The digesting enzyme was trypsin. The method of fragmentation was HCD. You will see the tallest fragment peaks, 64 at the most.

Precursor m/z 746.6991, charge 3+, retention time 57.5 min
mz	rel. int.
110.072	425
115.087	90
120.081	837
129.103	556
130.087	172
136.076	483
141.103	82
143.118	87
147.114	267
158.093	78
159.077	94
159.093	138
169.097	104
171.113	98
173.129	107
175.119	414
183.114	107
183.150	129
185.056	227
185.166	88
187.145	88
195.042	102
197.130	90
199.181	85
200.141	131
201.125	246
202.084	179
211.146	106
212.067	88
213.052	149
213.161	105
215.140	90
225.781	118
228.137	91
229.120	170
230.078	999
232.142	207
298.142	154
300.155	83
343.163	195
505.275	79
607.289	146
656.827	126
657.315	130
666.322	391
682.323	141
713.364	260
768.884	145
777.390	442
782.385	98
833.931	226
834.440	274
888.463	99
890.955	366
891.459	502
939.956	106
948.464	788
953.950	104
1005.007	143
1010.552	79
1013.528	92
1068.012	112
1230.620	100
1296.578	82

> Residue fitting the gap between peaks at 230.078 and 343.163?
That is a gap of 113.085, so it matches leucine or isoleucine (L/I) (residue mass 113.084).

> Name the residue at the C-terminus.
Arginine (R).

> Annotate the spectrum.
175.119 y1 +R; 232.142 y2 +G; 666.322 y6; 607.289 y10++; 656.827 y11++ +V; 713.364 y12++ +I; 777.390 y13++ +Q; 833.931 y14++ +I; 890.955 y15++ +N; 948.464 y16++ +D; 1005.007 y17++ +I; 230.078 b2 +DN; 343.163 b3 +I; 158.093 y1-NH3; 768.884 y13-NH3++; 939.956 y16-NH3++; 212.067 b2-H2O; 213.052 b2-NH3; 202.084 a2; 159.077 GT internal; 185.166 IV-CO internal; 200.141 NI-CO internal; 201.125 ID-CO internal; 213.161 IV internal; 228.137 NI internal; 229.120 ID internal; 120.081 F immonium; 834.440 y14++ M+1; 891.459 y15++ M+1

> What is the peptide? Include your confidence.
DNIDNIQIVFREDFGTEGR, probability 99%

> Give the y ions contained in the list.
y1, y2, y6, y10, y11, y12, y13, y14, y15, y16 and y17.

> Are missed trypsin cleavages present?
Yes, 1: after R11.